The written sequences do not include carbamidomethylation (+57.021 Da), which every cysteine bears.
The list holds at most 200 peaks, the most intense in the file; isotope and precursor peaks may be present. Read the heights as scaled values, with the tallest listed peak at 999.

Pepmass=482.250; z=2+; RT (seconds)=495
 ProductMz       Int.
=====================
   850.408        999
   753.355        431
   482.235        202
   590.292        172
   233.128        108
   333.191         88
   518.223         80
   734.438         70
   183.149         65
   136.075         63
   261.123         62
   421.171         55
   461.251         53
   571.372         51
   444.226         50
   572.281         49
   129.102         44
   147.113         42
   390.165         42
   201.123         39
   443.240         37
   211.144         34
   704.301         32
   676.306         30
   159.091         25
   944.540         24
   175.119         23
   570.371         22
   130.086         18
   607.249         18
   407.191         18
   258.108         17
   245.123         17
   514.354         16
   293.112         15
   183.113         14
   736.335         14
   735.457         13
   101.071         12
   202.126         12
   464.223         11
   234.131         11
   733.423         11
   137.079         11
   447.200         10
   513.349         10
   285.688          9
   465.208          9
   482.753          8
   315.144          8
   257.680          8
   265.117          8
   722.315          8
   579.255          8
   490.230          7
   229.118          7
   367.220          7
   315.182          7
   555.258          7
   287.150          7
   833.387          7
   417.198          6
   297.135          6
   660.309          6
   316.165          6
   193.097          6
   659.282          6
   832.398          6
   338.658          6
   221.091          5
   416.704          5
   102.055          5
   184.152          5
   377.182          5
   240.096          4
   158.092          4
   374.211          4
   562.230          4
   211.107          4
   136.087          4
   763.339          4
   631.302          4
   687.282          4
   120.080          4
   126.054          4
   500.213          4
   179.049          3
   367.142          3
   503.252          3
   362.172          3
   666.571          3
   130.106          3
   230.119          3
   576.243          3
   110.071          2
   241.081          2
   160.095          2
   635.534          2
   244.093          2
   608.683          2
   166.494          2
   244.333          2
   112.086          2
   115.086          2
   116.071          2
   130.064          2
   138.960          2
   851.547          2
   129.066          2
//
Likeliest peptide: LPYEQWK
Match confidence: 0.80
Alternative assignments: IPYEQWK [0.20]
Peaks accounted for, assuming the first: y1 147.113, y2 333.191, y3 461.251, y4 590.292, y5 753.355, y5(2+) 377.182, y6 850.408, b2 211.144, b4 503.252, b5 631.302, y1-18 129.102, y1-17 130.086, y2-18 315.182, y2-17 316.165, y3-18 443.240, y3-17 444.226, y4-18 572.281, y5-17 736.335, y6-18 832.398, y6-17 833.387, y6-18(2+) 416.704, y6-17(2+) 417.198, a2 183.149, internal PY-28 233.128, internal EQ-18 240.096, internal EQ 258.108, internal PY 261.123, internal YE-28 265.117, internal QW-28 287.150, internal YE 293.112, internal QW 315.144, internal PYE 390.165, internal YEQ 421.171, internal PYEQ 518.223, internal YEQW 607.249, internal PYEQW 704.301, immonium Q 101.071, immonium E 102.055, immonium Y 136.075, immonium W 159.091, y1-18+i 130.106, immonium Y+i 137.079, immonium W+i 160.095, a2+i 184.152, internal PY-28+i 234.131

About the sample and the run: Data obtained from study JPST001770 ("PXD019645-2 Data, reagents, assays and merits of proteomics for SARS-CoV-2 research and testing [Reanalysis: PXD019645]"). Protease: trypsin. The data come from Orbitrap Fusion Lumos.